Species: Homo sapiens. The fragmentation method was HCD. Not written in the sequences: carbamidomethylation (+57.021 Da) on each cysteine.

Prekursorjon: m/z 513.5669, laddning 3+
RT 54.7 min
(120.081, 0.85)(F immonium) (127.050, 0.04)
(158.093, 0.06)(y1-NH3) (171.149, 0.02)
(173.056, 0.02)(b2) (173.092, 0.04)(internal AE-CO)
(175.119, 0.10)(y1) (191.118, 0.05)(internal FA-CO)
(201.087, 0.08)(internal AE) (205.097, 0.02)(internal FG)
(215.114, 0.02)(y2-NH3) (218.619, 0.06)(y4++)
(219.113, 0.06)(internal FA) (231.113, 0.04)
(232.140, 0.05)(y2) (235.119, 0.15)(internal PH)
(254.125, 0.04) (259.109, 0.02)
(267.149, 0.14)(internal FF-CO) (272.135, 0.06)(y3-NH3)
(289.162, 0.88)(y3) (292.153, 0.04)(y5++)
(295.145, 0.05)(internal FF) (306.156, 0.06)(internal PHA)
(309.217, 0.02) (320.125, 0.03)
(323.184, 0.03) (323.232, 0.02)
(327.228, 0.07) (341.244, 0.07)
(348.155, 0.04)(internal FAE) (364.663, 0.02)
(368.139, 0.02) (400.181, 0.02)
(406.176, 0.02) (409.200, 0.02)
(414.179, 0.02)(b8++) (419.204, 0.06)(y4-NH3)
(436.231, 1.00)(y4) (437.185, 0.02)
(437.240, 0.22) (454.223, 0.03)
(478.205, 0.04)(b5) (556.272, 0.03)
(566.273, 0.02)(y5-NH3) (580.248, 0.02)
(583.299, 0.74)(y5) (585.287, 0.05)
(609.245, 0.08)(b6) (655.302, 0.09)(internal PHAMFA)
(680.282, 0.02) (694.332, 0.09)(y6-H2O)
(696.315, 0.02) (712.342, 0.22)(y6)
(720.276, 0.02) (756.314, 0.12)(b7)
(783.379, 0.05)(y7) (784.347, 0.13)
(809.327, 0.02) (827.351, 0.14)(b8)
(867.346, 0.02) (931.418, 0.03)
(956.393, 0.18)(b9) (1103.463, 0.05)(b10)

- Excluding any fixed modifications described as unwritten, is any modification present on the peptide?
  Negative.

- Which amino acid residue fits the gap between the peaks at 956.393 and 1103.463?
  They sit 147.070 apart, and that matches phenylalanine (F) (residue mass 147.068).

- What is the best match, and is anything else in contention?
  GDPHAMFAEFFGGR
Estimated probability: 0.99
Other contenders: nothing close